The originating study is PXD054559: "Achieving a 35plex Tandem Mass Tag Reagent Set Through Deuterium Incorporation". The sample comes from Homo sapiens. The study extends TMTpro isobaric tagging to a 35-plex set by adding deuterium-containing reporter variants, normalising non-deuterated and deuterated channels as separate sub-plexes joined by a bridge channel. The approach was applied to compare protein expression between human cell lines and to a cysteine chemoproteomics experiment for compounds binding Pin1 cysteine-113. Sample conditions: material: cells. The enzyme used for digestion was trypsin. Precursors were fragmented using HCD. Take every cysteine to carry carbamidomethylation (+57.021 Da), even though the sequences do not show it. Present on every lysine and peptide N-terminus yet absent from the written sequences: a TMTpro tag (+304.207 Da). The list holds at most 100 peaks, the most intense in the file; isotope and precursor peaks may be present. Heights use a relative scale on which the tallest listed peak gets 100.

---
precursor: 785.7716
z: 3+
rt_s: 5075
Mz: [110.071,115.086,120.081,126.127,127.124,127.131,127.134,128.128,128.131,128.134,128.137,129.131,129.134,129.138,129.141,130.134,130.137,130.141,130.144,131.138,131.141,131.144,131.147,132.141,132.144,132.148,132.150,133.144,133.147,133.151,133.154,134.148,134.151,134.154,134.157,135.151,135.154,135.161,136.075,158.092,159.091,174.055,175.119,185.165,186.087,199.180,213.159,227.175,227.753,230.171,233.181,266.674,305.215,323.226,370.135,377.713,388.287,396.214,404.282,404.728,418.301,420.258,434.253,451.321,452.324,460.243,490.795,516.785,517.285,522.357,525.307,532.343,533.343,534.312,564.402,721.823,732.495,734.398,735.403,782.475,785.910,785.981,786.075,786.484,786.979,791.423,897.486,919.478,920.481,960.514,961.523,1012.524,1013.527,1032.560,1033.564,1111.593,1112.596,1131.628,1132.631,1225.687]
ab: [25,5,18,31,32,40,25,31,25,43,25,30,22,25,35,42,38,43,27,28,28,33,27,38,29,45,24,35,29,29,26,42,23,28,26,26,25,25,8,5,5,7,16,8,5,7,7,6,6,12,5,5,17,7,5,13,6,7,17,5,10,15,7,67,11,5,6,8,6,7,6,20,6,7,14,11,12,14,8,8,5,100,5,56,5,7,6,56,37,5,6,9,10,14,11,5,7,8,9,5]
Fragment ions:
451.32,y1
564.40,y2
782.48,y3
1012.52,y5
1111.59,y6
404.28,b1
532.34,b2
734.40,b4
791.42,b5
919.48,b6
1032.56,b7
1131.63,b8
159.09,imm(W)
305.22,cleaved tag
126.13,tag reporter
127.12,tag reporter
127.13,tag reporter
127.13,tag reporter
128.13,tag reporter
128.13,tag reporter
128.13,tag reporter
128.14,tag reporter
129.13,tag reporter
129.13,tag reporter
129.14,tag reporter
129.14,tag reporter
130.13,tag reporter
130.14,tag reporter
130.14,tag reporter
130.14,tag reporter
131.14,tag reporter
131.14,tag reporter
131.14,tag reporter
131.15,tag reporter
132.14,tag reporter
132.14,tag reporter
132.15,tag reporter
132.15,tag reporter
133.14,tag reporter
133.15,tag reporter
133.15,tag reporter
133.15,tag reporter
134.15,tag reporter
134.15,tag reporter
134.15,tag reporter
134.16,tag reporter
135.15,tag reporter
135.15,tag reporter
135.16,tag reporter
452.32,y1 isotope
533.34,b2 isotope
735.40,b4 isotope
920.48,b6 isotope
1013.53,y5 isotope
1033.56,b7 isotope
1112.60,y6 isotope
1132.63,b8 isotope
Proposed sequence: VQSDGQIVLVDDW(+31.99)IK (strong)
Matched intensity: 75%
Backbone bonds with an ion: 12 of 14
Protein match: ATP-dependent RNA helicase A (DHX9, Q08211)
Residues: 1075-1089
Species: Homo sapiens
Order not shown by the fragments: S3-D4